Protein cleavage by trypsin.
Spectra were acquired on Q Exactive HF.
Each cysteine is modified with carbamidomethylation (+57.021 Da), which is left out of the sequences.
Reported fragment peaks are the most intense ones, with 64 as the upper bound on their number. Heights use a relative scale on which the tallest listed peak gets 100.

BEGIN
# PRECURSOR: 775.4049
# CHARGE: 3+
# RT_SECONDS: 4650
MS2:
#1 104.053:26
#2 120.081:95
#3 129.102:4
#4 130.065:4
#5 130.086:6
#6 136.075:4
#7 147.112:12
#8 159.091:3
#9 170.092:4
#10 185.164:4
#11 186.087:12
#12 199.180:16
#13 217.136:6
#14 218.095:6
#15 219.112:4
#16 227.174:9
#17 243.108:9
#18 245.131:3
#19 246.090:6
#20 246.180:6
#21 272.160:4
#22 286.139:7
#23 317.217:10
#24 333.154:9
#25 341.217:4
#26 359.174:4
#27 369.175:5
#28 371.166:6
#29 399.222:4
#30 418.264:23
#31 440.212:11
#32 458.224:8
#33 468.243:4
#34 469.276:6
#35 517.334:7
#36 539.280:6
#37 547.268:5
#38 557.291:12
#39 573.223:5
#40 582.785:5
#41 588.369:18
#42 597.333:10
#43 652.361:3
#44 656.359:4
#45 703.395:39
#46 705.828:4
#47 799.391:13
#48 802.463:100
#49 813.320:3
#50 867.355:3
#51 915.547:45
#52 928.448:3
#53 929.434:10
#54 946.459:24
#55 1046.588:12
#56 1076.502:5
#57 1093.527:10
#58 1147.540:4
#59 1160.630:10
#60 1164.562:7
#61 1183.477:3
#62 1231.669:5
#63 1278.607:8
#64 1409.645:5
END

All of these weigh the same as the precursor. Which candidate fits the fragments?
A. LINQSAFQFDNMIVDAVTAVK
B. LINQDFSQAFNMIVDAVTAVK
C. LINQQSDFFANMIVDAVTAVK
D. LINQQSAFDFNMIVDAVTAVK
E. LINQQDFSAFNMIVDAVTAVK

The answer is C. For the b and y ions, the match counts are 18 for A, 19 for B, 22 for C, 19 for D and 20 for E.

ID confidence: 0.99
Marked peaks: 104.053 imm(M), 120.081 imm(F), 129.102 y1-H2O, 130.086 y1-NH3, 147.112 y1, 186.087 AN internal, 199.180 a2, 217.136 MI-CO internal, 218.095 NM-CO internal, 219.112 FA internal, 227.174 b2, 243.108 NQ internal, 245.131 MI internal, 246.090 NM internal, 246.180 y2, 272.160 AVT internal, 286.139 VDA internal, 317.217 y3, 333.154 FAN internal, 341.217 b3, 359.174 NMI internal, 371.166 NQQ internal, 399.222 IVDA internal, 418.264 y4, 469.276 b4, 517.334 y5, 588.369 y6, 597.333 b5, 703.395 y7, 799.391 b7, 802.463 y8, 915.547 y9, 929.434 b8-NH3, 946.459 b8, 1046.588 y10, 1076.502 b9-NH3, 1093.527 b9, 1147.540 b10-NH3, 1160.630 y11, 1164.562 b10, 1231.669 y12, 1278.607 b11, 1409.645 b12